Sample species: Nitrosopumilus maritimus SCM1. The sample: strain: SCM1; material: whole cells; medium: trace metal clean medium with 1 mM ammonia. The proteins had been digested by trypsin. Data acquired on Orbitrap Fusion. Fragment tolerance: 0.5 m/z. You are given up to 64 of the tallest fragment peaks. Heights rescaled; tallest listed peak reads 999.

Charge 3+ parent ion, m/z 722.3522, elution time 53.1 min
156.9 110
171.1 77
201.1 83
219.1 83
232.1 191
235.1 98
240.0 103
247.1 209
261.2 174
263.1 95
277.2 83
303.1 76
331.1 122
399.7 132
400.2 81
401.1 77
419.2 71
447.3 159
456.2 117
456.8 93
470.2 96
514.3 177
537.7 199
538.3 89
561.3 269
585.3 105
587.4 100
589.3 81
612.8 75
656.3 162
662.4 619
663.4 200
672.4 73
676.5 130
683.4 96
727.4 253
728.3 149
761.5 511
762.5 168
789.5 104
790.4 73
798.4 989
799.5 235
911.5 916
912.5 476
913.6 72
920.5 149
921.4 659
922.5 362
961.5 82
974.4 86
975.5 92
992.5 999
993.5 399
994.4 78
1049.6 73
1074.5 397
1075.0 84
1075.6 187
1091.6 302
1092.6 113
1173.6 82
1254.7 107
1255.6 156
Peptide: DPMGLAAAALYVAC(cam)VTNGENK, 0.98
Formula: C92H149N25O31S2
Protein's organism: Nitrosopumilus maritimus
Order not shown by the fragments: D1-L5, G18-E19, N20-K21
Peak labels: y(2) at 261.2, y(4) at 447.3, b(10)^2+ at 456.2, b(5) at 514.3, y(5) at 561.3, b(6) at 585.3, b(12)^2+ at 587.4, b(7) at 656.3, y(6) at 662.4, y(6) iso1 at 663.4, b(8) at 727.4, b(8) iso1 at 728.3, y(7) at 761.5, y(7) iso1 at 762.5, b(9) at 798.4, b(9) iso1 at 799.5, b(10) or y(18)^2+ at 911.5, y(8) at 921.4, y(8) iso1 at 922.5, y(9)-H2O at 974.4, y(9)-NH3 at 975.5, y(9) at 992.5, y(9) iso1 at 993.5, b(11) at 1074.5, y(10) at 1091.6, y(10) iso1 at 1092.6, b(12) at 1173.6, y(11) at 1254.7